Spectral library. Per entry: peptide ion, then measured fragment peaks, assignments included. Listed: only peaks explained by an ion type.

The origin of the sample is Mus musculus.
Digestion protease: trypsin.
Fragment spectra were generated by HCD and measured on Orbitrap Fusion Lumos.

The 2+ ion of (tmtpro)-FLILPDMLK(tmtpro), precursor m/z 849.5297
120.08 / 0.685 <Imm-F>
183.15 / 0.228 <LP-CO internal>
211.14 / 0.162 <LP internal>
213.09 / 0.097 <PD internal>
305.21 / 0.474 <tag ion>
344.13 / 0.081 <PDM internal>
424.29 / 0.265 <a1>
451.32 / 0.665 <y1>
452.28 / 0.890 <b1>
537.37 / 0.111 <a2>
564.40 / 0.214 <y2>
565.37 / 1.000 <b2>
650.46 / 0.142 <a3>
678.45 / 0.793 <b3>
695.45 / 0.326 <y3>
791.54 / 0.469 <b4>
907.53 / 0.694 <y5>
908.53 / 0.718 <y5 isotope>
1020.61 / 0.186 <y6>
1021.61 / 0.207 <y6 isotope>
1133.70 / 0.084 <y7>
Chance of being right: 0.99

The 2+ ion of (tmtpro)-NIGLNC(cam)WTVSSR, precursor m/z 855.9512
159.09 / 0.492 <Imm-W>
175.12 / 1.000 <y1>
305.22 / 0.645 <tag ion>
391.26 / 0.283 <a1>
419.26 / 0.969 <b1>
504.35 / 0.351 <a2>
532.34 / 0.411 <b2>
702.45 / 0.346 <b4>
816.49 / 0.714 <b5>
847.44 / 0.354 <precursor-NH3²⁺>
976.52 / 0.484 <b6>
1179.56 / 0.829 <y10>
1292.64 / 0.846 <y11>
Chance of being right: 0.99

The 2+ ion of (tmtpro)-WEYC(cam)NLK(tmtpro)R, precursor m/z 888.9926
175.12 / 0.695 <y1>
305.22 / 0.516 <tag ion>
463.30 / 0.457 <a1>
491.29 / 0.601 <b1>
607.42 / 0.186 <y2>
620.34 / 0.559 <b2>
720.51 / 0.184 <y3>
783.40 / 0.254 <b3>
817.52 / 0.294 <y4-NH3>
834.55 / 0.235 <y4>
880.48 / 1.000 <precursor-NH3²⁺>
943.43 / 0.193 <b4>
994.58 / 0.176 <y5>
1057.47 / 0.400 <b5>
1157.64 / 0.824 <y6>
1170.56 / 0.386 <b6>
1269.66 / 0.211 <y7-NH3>
1286.68 / 0.704 <y7>
Chance of being right: 0.99

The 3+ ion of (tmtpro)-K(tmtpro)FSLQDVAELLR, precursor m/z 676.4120
120.08 / 0.294 <Imm-F>
175.12 / 0.908 <y1>
305.21 / 0.360 <tag ion>
401.29 / 0.374 <y3>
664.40 / 0.858 <b6²⁺>
700.44 / 1.000 <y6>
713.93 / 0.279 <b7²⁺>
749.45 / 0.330 <b8²⁺>
813.97 / 0.614 <b9²⁺>
1290.71 / 0.426 <y11>
Chance of being right: 0.99

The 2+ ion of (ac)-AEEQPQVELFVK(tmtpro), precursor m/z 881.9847
102.06 / 0.126 <Imm-E>
114.06 / 0.189 <b1>
198.12 / 0.086 <QP-CO internal>
226.12 / 0.654 <QP internal>
240.10 / 0.210 <EQ-H2O internal>
241.08 / 0.235 <EE-H2O internal>
243.10 / 0.357 <b2>
258.11 / 0.153 <EQ internal>
259.09 / 0.324 <EE internal>
305.21 / 0.089 <tag ion>
325.19 / 0.368 <PQV internal>
369.14 / 0.096 <EEQ-H2O internal>
372.14 / 0.245 <b3>
387.15 / 0.065 <EEQ internal>
451.32 / 1.000 <y1>
454.23 / 0.318 <PQVE internal>
500.20 / 0.056 <b4>
550.39 / 0.500 <y2>
567.31 / 0.104 <PQVEL internal>
697.46 / 0.504 <y3>
714.39 / 0.052 <PQVELF internal>
810.54 / 0.264 <y4>
939.58 / 0.258 <y5>
1038.65 / 0.113 <y6>
1039.66 / 0.144 <y6 isotope>
1263.77 / 0.101 <y8>
Chance of being right: 0.99